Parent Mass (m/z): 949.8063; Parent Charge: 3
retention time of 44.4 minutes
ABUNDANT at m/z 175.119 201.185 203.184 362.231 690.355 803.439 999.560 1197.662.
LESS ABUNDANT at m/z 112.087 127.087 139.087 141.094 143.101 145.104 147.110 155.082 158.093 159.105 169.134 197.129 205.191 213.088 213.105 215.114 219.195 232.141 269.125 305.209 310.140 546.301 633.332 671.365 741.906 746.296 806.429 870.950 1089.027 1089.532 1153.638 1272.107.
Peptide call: (+304.21)-GPPDFSSDEEREPTPVLGSGASVGR, probability 0.99
Modified residues: an iTRAQ 8-plex tag on the N-terminus; Molecular formula: C114[13C]7H191N34[15N]O44; Precursor error: -0.7 ppm; Bond coverage: 13 of 24; Precursor neutral mass: 2846.397 Da; Order taken from the database: P2-D4, F5-D8, R11-E12, P13-T14, P15-V16, G20-V23
Fragment assignments:
112.087: imm. R-NH3
158.093: y1-NH3
169.134: PV-CO internal
175.119: y1
197.129: PV internal
213.088: PD internal
215.114: y2-NH3
232.141: y2
305.209: cleaved tag
310.140: PPD internal
362.231: b1
546.301: y6
633.332: y7
671.365: b4
690.355: y8
741.906: y15(2+)
803.439: y9
806.429: y16(2+)
870.950: y17(2+)
999.560: y11
1089.027: y21(2+)
1089.532: y21(2+) M+1
1197.662: y13

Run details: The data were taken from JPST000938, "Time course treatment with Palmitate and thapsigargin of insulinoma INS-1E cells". Material from Rattus rattus was analysed. Experimental condition: material: INS-1E insulinoma cells; strain: INS-1E. enzyme=trypsin. The measurements used LTQ Orbitrap Velos as the mass spectrometer and HCD for fragmentation.